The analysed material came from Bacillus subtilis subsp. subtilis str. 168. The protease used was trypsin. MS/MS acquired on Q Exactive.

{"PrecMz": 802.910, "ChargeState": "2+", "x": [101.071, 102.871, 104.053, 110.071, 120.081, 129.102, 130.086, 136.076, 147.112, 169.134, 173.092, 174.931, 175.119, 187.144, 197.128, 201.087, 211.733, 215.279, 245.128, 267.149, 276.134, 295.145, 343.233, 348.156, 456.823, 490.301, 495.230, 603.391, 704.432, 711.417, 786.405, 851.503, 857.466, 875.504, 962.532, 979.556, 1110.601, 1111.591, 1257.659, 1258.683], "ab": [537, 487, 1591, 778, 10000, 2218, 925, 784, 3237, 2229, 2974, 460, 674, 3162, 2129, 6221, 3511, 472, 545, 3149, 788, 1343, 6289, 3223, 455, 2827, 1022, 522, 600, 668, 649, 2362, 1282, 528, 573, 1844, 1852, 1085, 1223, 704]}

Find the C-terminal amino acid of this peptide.
Lysine (K)

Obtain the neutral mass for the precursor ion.
Applying (m/z − 1.00728) × 2 yields 1603.805 Da.

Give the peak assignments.
101.071 imm(Q)
104.053 imm(M)
120.081 imm(F)
129.102 y1-H2O
130.086 y1-NH3
147.112 y1
169.134 int PV-CO
173.092 a2
197.128 int PV
201.087 b2
245.128 int FP
267.149 int FF-CO
276.134 int QF
295.145 int FF
343.233 y3
348.156 b3
490.301 y4
495.230 b4
603.391 y5
704.432 y6
851.503 y7
962.532 y8-NH3
979.556 y8
1110.601 y9
1257.659 y10

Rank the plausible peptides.
1. AEFFMQFTIFPVK (high, 99%)

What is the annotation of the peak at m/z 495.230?
The ion b4 accounts for m/z 495.230: the first 4 residues (AEFF), charge 1+.

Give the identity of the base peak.
m/z 120.081: imm(F), the immonium ion of phenylalanine.

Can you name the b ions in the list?
b2, b3 and b4.

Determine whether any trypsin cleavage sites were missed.
No site was missed.